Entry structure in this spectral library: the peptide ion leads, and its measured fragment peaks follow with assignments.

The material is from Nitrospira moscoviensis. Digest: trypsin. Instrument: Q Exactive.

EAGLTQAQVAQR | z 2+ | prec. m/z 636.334
| 672.375 | 1.000 | [y6+]
| 901.479 | 0.938 | [y8+]
| 173.128 | 0.866 |
| 244.164 | 0.667 |
| 800.434 | 0.649 | [y7+]
| 175.118 | 0.541 | [y1+]
| 201.122 | 0.493 |
| 183.076 | 0.491 | [b2-H2O+]
| 258.108 | 0.480 | [b3+]
| 212.101 | 0.463 |
| 129.102 | 0.440 |
| 374.213 | 0.407 | [y3+]
| 601.341 | 0.388 | [y5+]
| 325.185 | 0.310 | [int. LTQ-H2O]
| 1071.575 | 0.308 |
| 454.226 | 0.254 | [b5-H2O+]
| 143.117 | 0.245 | [int. GL-CO]
| 473.278 | 0.224 | [y4+]
| 155.081 | 0.221 |
| 436.216 | 0.220 |
| 173.091 | 0.209 | [a2+]
| 500.242 | 0.207 |
| 343.196 | 0.195 | [int. LTQ]
| 200.102 | 0.194 | [int. QA]
| 147.112 | 0.190 |
| 230.113 | 0.186 | [a3+]
| 783.401 | 0.182 | [y7-NH3+]
| 303.176 | 0.179 | [y2+]
| 353.180 | 0.164 | [b4-H2O+]
| 827.415 | 0.157 |
| 101.071 | 0.155 | [imm(Q)]
| 201.087 | 0.151 | [b2+]
| 171.112 | 0.122 | [int. GL]
| 544.301 | 0.118 |
| 240.097 | 0.116 | [b3-H2O+]
| 740.388 | 0.116 |
| 412.179 | 0.111 |
| 102.055 | 0.110 | [a1+]
| 301.012 | 0.108 |
| 272.159 | 0.105 | [int. GLT]
| 784.416 | 0.103 |
| 743.393 | 0.100 |
| 153.578 | 0.097 |
| 584.309 | 0.095 | [y5-NH3+]
| 453.242 | 0.094 |
| 352.196 | 0.092 |
| 369.222 | 0.089 |
| 357.187 | 0.088 | [y3-NH3+]
| 533.302 | 0.083 |
| 301.152 | 0.078 |
| 613.336 | 0.077 |
| 1070.567 | 0.077 |
| 162.178 | 0.071 |
| 619.315 | 0.071 |
| 370.099 | 0.067 |
| 189.123 | 0.066 |
| 92.906 | 0.066 |
| 254.152 | 0.066 |
| 335.425 | 0.065 |
| 150.925 | 0.065 |
| 119.082 | 0.064 |
| 204.514 | 0.063 |
| 129.111 | 0.062 |
| 162.277 | 0.058 |
Assignment confidence: 99%

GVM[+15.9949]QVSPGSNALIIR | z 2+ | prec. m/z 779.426
| 1027.591 | 1.000 | [y10+]
| 940.559 | 0.784 | [y9+]
| 129.103 | 0.468 | [a2+]
| 276.102 | 0.456 | [int. M[+15.9949]Q]
| 173.129 | 0.321 |
| 304.133 | 0.260 | [b3+]
| 1126.662 | 0.202 | [y11+]
| 165.070 | 0.166 |
| 175.119 | 0.162 | [y1+]
| 260.197 | 0.158 |
| 157.098 | 0.156 | [b2+]
| 375.170 | 0.146 | [int. VM[+15.9949]Q]
| 872.558 | 0.123 |
| 432.192 | 0.119 | [b4+]
| 201.124 | 0.117 |
| 244.093 | 0.111 |
| 1254.719 | 0.108 | [y12+]
| 147.113 | 0.104 |
| 321.160 | 0.104 |
| 673.424 | 0.099 |
| 501.377 | 0.097 |
| 288.203 | 0.091 | [y2+]
| 514.234 | 0.090 | [b5-NH3+]
| 450.236 | 0.085 |
| 486.235 | 0.075 |
| 367.199 | 0.074 |
| 801.521 | 0.072 |
| 212.104 | 0.071 |
| 1229.717 | 0.070 |
| 573.254 | 0.070 |
| 843.511 | 0.069 | [y8+]
| 339.203 | 0.068 |
| 242.186 | 0.066 |
| 373.136 | 0.065 |
| 531.261 | 0.063 | [b5+]
| 503.266 | 0.059 | [a5+]
| 985.641 | 0.059 |
| 226.119 | 0.058 |
| 1009.582 | 0.058 | [y10-H2O+]
| 130.087 | 0.054 |
| 726.454 | 0.054 |
| 401.287 | 0.053 | [y3+]
| 311.172 | 0.052 |
| 1057.520 | 0.050 |
| 444.210 | 0.050 |
| 414.235 | 0.050 |
| 200.140 | 0.049 | [int. QV-CO]
| 259.075 | 0.049 |
| 388.293 | 0.046 |
| 368.195 | 0.046 | [b4-CH4SO+]
| 467.262 | 0.045 | [b5-CH4SO+]
| 1237.697 | 0.045 | [y12-NH3+]
| 358.184 | 0.044 |
| 555.241 | 0.042 |
| 240.134 | 0.042 | [b3-CH4SO+]
| 613.369 | 0.041 |
| 670.880 | 0.040 |
| 699.457 | 0.038 | [y6+]
| 485.275 | 0.037 |
| 293.128 | 0.035 |
| 329.183 | 0.034 |
| 227.066 | 0.034 |
| 997.575 | 0.033 |
| 540.278 | 0.031 | [int. PGSNAL]
| 527.321 | 0.031 |
| 554.295 | 0.031 | [b6-CH4SO+]
| 427.185 | 0.030 |
| 653.362 | 0.030 |
| 970.511 | 0.029 |
| 585.410 | 0.029 | [y5+]
| 542.332 | 0.028 |
| 786.483 | 0.028 | [y7+]
| 1114.683 | 0.027 |
| 462.204 | 0.027 | [int. M[+15.9949]QVS]
| 330.149 | 0.026 |
| 519.226 | 0.026 |
| 312.138 | 0.026 |
| 297.156 | 0.025 |
| 242.149 | 0.025 |
| 298.140 | 0.025 |
| 454.230 | 0.025 |
| 355.124 | 0.025 |
| 245.076 | 0.025 |
| 110.071 | 0.024 |
| 199.181 | 0.024 |
| 655.417 | 0.024 |
| 1170.604 | 0.023 |
| 624.324 | 0.023 |
| 183.113 | 0.023 |
| 275.106 | 0.023 |
| 514.371 | 0.023 | [y4+]
| 415.167 | 0.022 | [b4-NH3+]
| 876.430 | 0.022 |
| 923.528 | 0.022 | [y9-NH3+]
| 211.144 | 0.022 |
| 391.164 | 0.022 |
| 228.134 | 0.022 | [int. QV]
| 875.434 | 0.021 |
| 258.091 | 0.021 |
| 286.122 | 0.021 | [b3-H2O+]
Assignment confidence: 99%